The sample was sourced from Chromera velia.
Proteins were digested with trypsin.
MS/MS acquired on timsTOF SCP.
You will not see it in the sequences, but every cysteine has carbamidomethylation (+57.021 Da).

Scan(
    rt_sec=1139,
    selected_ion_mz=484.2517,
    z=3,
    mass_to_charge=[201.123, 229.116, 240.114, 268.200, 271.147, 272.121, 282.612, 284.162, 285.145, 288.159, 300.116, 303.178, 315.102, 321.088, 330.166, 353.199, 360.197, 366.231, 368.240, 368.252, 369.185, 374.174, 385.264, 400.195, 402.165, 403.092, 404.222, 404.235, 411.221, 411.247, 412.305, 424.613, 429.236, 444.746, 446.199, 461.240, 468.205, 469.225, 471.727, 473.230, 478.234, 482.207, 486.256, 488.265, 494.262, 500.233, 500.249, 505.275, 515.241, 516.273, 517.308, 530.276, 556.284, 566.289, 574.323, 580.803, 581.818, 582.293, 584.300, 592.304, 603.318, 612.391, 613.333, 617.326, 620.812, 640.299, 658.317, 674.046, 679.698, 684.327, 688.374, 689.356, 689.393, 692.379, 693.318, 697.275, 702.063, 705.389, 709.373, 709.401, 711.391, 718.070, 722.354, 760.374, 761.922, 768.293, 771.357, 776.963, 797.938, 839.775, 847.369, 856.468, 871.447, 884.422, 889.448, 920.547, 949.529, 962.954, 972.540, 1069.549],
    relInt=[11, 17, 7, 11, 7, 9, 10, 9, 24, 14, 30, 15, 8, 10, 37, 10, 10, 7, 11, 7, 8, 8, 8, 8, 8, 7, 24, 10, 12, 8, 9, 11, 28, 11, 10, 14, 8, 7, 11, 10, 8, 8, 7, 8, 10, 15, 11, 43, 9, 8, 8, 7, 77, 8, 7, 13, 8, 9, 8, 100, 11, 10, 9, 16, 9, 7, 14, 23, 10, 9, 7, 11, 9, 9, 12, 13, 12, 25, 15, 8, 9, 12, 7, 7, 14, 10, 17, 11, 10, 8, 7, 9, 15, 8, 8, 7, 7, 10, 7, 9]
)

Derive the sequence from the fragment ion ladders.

The precursor at m/z 484.2517, charge 3+, has a neutral mass of 1449.733 Da.

y-ion ladder, read starting at the C-terminus, from H2O plus a proton (19.018):
y2 303.178: +284.160 = a gap that may be Q + R (this step gives no order)
y3 404.222: +101.044 = T
y4 505.275: +101.053 = T
y5 592.304: +87.029 = S
y6 705.389: +113.085 = L/I
Remainder from the last y ion to MH+: 745.35 = an unread stretch

For the b series, read from the N-terminus and start from a proton (1.007):
b2 229.116: +228.109 = a gap that may be D + L/I, or E + V, or M + P (this step gives no order)
b3 330.166: +101.050 = T
b4 429.236: +99.070 = V
b5 530.276: +101.040 = T
b6 617.326: +87.050 = S

Joining the ladders at b 617.326 and y 705.389: 129.03 = E

From these steps alone: {228.109}TVTSELSTT{284.160}. Leu and Ile weigh the same, so both are written L.

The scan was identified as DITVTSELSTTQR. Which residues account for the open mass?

228.109 = DI (calculated 228.111)
284.160 = QR (calculated 284.160)
Peptide mass: 1449.731 Da (calculated).

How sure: high
Annotated peaks:
201.12: a2
229.12: b2
303.18: y2
330.17: b3
353.20: y6^2+
404.22: y3
411.22: b4-H2O
429.24: b4
461.24: y8^2+
505.28: y4
530.28: b5
592.30: y5
617.33: b6
688.37: y6-NH3
705.39: y6